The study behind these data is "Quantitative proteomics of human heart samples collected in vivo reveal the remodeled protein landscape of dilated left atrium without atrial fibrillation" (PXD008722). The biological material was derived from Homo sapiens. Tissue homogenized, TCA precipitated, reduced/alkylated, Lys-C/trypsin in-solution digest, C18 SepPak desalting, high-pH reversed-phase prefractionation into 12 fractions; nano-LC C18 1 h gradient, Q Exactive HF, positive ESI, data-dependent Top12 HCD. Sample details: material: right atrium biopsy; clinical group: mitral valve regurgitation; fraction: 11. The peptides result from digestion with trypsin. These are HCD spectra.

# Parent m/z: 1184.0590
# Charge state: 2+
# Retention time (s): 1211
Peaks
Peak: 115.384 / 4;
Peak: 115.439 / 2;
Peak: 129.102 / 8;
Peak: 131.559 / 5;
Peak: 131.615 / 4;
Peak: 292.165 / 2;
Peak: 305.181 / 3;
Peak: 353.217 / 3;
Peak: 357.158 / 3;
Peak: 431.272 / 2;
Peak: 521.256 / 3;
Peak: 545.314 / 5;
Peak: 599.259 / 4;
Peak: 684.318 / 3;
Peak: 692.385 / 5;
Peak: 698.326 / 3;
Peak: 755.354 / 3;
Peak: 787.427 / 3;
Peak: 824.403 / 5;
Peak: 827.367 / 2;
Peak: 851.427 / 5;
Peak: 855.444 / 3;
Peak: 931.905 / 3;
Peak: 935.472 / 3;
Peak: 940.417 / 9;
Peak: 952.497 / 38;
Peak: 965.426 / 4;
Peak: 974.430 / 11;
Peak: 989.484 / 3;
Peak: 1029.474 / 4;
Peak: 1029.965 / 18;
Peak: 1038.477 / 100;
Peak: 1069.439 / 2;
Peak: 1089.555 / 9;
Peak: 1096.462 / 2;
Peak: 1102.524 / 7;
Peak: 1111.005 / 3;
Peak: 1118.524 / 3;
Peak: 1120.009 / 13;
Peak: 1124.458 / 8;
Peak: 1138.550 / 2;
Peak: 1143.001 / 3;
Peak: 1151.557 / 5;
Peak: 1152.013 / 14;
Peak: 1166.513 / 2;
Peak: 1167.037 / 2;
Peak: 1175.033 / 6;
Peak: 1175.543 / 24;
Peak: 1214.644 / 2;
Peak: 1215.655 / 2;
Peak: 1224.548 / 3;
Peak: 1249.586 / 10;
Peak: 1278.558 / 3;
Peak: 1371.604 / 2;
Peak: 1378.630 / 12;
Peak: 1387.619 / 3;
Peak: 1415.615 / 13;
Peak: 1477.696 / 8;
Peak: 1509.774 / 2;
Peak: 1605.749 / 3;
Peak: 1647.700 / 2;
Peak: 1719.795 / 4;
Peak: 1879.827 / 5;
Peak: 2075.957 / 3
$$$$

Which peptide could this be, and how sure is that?
1. YKPVC(cam)NQVEC(cam)HPYFNQRK (very strong, 99%)

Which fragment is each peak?
y1-H2O at 129.102; b2 at 292.165; internal PVC(cam) at 357.158; y3 at 431.272; y4 at 545.314; internal PVC(cam)NQ at 599.259; y5 at 692.385; internal PVC(cam)NQV at 698.326; y6 at 855.444; y14-NH3²⁺ at 931.905; y7-NH3 at 935.472; y14²⁺ at 940.417; y7 at 952.497; b8 at 989.484; y16-H2O²⁺ at 1029.474; y16-NH3²⁺ at 1029.965; y16²⁺ at 1038.477; y8 at 1089.555; y17²⁺ at 1102.524; b17²⁺ at 1111.005; b9 at 1118.524; p-NH3²⁺ at 1175.543; y9 at 1249.586; b10 at 1278.558; y10 at 1378.630; a11 at 1387.619; b11 at 1415.615; y11 at 1477.696; y12 at 1605.749; y13 at 1719.795; y14 at 1879.827; y16 at 2075.957

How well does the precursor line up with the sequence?
Error -0.6 ppm vs. calculated m/z 1184.0597.

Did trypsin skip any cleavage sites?
1: after R17.